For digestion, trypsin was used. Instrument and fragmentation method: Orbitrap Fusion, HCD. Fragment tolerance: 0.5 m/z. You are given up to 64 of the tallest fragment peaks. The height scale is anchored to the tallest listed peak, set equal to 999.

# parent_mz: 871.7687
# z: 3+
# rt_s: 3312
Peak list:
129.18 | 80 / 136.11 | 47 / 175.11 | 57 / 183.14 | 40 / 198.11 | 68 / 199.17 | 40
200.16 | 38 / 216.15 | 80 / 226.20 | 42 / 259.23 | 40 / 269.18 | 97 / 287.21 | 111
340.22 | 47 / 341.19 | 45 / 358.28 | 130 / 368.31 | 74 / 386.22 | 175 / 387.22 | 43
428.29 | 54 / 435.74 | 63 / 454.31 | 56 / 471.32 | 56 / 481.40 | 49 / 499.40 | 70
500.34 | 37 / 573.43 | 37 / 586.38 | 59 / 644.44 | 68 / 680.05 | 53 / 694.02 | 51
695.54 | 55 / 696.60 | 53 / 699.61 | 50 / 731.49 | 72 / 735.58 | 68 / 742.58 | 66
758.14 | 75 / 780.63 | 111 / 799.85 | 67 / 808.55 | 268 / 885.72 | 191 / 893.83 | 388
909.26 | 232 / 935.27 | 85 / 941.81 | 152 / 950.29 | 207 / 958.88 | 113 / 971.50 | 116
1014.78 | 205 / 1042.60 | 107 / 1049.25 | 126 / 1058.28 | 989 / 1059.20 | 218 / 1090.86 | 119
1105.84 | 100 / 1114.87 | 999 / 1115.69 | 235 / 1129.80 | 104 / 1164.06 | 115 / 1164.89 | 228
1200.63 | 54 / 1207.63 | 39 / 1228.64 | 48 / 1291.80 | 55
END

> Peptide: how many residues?
It contains 26 residues.

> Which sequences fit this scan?
AGSAVISEEGRSPGSGEATPEAWVIR
Confidence: 0.99

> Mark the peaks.
129.18 b2
175.11 y1
198.11 b3-H2O
216.15 b3
269.18 b4-H2O
287.21 b4
358.28 a5 or b8(2+)
368.31 b5-H2O
386.22 b5
435.74 y7(2+)
471.32 a6
481.40 b6-H2O
499.40 b6
573.43 y4
586.38 b7
644.44 y5
735.58 y14(2+)
885.72 y17(2+)
950.29 y18(2+)
971.50 y8
1014.78 y19(2+)
1042.60 y9
1049.25 y20-H2O(2+)
1058.28 y20(2+)
1105.84 y21-H2O(2+) or b23-NH3(2+)
1114.87 y21(2+)
1228.64 y11

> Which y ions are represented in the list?
y1, y4, y5, y7, y8, y9, y11, y14, y17, y18, y19, y20 and y21.

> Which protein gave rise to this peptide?
Diacylglycerol kinase theta (DGKQ, P52824), residues 365 to 390.

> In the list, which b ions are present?
b2, b3, b4, b5, b6 and b7.

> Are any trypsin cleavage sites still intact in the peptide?
Missed cleavages: 1; C-terminal to R11.